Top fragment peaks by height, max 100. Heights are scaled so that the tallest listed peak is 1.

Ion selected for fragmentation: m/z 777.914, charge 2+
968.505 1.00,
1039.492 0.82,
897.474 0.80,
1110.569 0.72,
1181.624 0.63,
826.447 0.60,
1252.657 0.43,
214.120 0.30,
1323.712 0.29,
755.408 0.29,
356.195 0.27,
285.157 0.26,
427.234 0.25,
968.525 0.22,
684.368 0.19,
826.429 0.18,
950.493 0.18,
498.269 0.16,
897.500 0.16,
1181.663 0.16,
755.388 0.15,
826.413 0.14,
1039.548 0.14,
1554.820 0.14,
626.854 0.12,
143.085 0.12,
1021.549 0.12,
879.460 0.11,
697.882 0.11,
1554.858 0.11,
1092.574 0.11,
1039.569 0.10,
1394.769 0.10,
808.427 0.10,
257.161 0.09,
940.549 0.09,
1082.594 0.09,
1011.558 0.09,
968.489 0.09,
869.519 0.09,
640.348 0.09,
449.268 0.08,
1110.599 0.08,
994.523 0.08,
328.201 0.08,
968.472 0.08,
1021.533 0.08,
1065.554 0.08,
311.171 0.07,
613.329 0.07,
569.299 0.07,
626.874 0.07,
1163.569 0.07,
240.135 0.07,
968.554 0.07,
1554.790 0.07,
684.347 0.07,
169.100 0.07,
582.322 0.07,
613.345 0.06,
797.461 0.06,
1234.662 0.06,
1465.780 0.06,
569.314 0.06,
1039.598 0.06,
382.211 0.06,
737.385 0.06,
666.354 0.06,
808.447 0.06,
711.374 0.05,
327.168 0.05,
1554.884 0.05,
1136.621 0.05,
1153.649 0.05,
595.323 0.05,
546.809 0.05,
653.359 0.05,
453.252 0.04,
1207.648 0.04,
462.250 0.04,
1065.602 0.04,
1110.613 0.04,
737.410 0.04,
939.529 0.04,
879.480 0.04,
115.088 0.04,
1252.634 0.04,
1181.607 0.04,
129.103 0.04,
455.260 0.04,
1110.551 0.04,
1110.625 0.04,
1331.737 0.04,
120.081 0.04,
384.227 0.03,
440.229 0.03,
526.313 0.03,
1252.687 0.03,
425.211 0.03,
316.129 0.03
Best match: GVSAARAAAAAAAAAAAAAA
How sure: 90%
PTMs: none
Elemental formula: C64H111N23O22
Calculated mass: 1553.8274 Da
Share of listed intensity explained: 32%
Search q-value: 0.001
Organism: Homo sapiens
Order not fixed by the main ion series: G1-A7
Fragment matches: 129.103 a2, 214.120 y3-H2O, 285.157 y4-H2O, 546.809 b14-H2O^2, 582.322 b15-H2O^2, 595.323 b7-H2O, 613.345 b7, 626.854 b16^2, 653.359 b17-H2O^2, 684.368 b8, 697.882 b18^2, 737.410 b9-H2O, 755.408 b9, 808.447 b10-H2O, 826.447 b10, 879.480 b11-H2O, 897.500 b11, 968.525 b12, 1021.549 b13-H2O, 1039.569 b13, 1092.574 b14-H2O, 1110.599 b14, 1153.649 a15, 1181.624 b15, 1234.662 b16-H2O, 1252.687 b16, 1323.712 b17, 1394.769 b18, 1465.780 b19

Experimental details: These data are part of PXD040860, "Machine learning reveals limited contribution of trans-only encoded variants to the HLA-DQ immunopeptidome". Sample from Homo sapiens. Recorded for this sample: run type: fraction series; strain: IHW09090; material: HLA-homozygous B lymphoblastoid cells; medium: RPMI with 15% fetal bovine serum and sodium pyruvate; extract: HLA-DQ-bound peptides (SPVL3 antibody affinity eluate); fraction: RP-HPLC fraction 20. No protease was used to prepare these peptides. Source instrument: TripleTOF 5600.